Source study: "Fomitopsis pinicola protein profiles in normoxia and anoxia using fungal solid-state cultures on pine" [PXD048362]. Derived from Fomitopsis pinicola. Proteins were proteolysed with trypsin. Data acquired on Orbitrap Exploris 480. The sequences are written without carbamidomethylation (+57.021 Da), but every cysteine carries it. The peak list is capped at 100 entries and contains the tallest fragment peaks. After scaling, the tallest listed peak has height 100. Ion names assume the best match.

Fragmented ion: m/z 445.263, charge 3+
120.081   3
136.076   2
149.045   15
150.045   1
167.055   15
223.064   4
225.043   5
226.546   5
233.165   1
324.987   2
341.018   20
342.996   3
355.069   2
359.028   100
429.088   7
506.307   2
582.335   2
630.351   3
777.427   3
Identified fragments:
506.307 → y4
582.335 → b5
120.081 → F immonium
Putative peptide: RLSPQFVAFLR - tentative